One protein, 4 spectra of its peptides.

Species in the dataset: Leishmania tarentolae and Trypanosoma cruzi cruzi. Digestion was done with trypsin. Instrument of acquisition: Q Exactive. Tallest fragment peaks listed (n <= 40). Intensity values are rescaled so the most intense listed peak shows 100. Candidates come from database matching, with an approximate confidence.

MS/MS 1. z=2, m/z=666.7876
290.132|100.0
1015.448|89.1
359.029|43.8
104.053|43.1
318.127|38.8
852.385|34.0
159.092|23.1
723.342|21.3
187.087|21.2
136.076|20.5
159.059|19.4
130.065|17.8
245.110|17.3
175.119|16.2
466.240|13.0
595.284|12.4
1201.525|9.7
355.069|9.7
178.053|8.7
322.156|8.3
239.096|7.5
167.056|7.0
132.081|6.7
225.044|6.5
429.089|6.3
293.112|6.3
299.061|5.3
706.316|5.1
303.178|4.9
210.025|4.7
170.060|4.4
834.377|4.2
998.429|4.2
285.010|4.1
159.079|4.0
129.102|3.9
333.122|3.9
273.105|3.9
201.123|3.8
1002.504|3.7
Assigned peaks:
290.132 → a2
1015.448 → y7
104.053 → imm M
318.127 → b2
852.385 → y6
159.092 → imm W
723.342 → y5
136.076 → imm Y
175.119 → y1
466.240 → y3
595.284 → y4
1201.525 → y8
293.112 → int YE
706.316 → y5-NH3
303.178 → y2
834.377 → y6-H2O
998.429 → y7-NH3
Interpretation: MWYEQEYQR (secure, 99%)

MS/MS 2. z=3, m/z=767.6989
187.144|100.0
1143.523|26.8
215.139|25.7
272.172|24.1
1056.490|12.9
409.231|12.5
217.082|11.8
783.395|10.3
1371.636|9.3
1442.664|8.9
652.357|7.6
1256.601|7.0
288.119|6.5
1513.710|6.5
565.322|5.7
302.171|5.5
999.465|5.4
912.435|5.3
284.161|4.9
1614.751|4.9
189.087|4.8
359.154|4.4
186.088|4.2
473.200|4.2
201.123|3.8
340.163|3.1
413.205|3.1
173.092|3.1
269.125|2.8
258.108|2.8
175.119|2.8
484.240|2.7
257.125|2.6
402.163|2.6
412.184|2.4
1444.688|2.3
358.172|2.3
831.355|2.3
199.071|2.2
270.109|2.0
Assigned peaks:
187.144 → a2
1143.523 → y11
215.139 → b2
272.172 → y2
1056.490 → y10
409.231 → y3
217.082 → int SE
783.395 → y7
1371.636 → y13
1442.664 → y14
652.357 → y6
1256.601 → y12
288.119 → int SEA
1513.710 → y15
565.322 → y5
302.171 → b3
999.465 → y9
912.435 → y8
284.161 → b3-H2O
1614.751 → y16
189.087 → int SE-CO
359.154 → int TAAD
186.088 → int AN
201.123 → int LS
413.205 → b4-H2O
173.092 → int AT
258.108 → int AAD
175.119 → y1
484.240 → b5-H2O
257.125 → int ANA
402.163 → int SEAN
358.172 → int ANAT
199.071 → int SE-H2O
270.109 → int SEA-H2O
Interpretation: TLSEANATAADISGSEMSGVHPR (secure, 99%)

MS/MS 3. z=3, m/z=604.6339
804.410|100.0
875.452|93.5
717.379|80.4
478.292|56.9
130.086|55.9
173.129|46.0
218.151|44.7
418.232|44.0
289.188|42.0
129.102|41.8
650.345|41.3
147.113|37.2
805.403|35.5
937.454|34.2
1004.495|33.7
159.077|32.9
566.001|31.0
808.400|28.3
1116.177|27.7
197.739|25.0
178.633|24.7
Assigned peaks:
804.410 → y8
875.452 → y9
717.379 → y7
478.292 → b4
130.086 → y1-NH3
218.151 → y2
418.232 → y4
289.188 → y3
129.102 → y1-H2O
650.345 → b6
147.113 → y1
937.454 → b9
1004.495 → y10
159.077 → int GT
Interpretation: LRAHGDGTEASLGEEAAK (secure, 99%)

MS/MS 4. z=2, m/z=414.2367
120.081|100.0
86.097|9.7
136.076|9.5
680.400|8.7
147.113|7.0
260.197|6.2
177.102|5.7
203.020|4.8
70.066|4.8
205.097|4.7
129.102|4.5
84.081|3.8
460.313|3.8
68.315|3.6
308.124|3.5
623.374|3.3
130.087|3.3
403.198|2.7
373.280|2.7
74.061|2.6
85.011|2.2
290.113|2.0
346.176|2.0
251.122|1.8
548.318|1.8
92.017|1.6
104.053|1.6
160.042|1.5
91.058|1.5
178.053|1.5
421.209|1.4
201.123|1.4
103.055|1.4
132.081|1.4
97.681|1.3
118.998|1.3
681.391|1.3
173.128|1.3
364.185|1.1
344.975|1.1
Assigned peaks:
120.081 → imm F
86.097 → imm L/I
136.076 → imm Y
680.400 → y6
147.113 → y1
260.197 → y2
177.102 → a2
205.097 → b2
129.102 → y1-H2O
84.081 → imm K-NH3
460.313 → y4
308.124 → int GYS
623.374 → y5
130.087 → y1-NH3
373.280 → y3
290.113 → int GYS-H2O
346.176 → int YSL-H2O
421.209 → int GYSL
201.123 → int SL
173.128 → int SL-CO
364.185 → int YSL
Interpretation: FGYSLLK (secure, 99%)

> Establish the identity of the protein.
Uncharacterized protein (LtaPh_0503500, A0A640K7X8, Leishmania tarentolae).

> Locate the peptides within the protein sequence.
TLSEANATAADISGSEMSGVHPR (79-101), MWYEQEYQR (142-150), LRAHGDGTEASLGEEAAK (151-168), FGYSLLK (202-208).

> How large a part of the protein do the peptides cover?
Covered residues: 57/375 (15%).